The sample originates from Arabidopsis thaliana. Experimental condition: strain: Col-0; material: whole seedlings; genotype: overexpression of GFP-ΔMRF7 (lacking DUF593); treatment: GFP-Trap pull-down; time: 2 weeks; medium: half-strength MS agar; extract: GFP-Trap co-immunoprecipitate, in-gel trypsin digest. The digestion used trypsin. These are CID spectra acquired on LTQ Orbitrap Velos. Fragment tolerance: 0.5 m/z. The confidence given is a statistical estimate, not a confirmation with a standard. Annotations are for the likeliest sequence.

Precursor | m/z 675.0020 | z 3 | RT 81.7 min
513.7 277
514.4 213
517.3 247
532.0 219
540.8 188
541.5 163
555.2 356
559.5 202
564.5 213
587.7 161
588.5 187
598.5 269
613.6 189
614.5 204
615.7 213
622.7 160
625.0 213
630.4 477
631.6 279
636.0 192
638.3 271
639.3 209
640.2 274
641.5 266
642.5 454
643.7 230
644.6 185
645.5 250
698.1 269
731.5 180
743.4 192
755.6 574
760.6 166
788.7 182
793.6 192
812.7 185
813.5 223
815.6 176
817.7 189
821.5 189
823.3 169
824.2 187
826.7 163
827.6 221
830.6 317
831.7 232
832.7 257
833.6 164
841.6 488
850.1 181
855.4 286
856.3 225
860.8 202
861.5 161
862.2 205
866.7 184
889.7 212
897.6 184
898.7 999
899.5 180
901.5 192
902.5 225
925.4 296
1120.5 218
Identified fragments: y5 517.3, y6 +L 630.4, y7 +L 743.4, y8 +S 830.6, y10^2 +LH 540.8, y11^2 +D 598.5, y13^2 +AQ 698.1, y14^2 +D 755.6, y16^2 +GD 841.6, y17^2 +N 898.7, b5 514.4, b17^2 or y17-H2O^2 889.7
Match: QVNGDDAQDLHSLLSSPAR
Confidence: 99%
Bond coverage: 10 of 18
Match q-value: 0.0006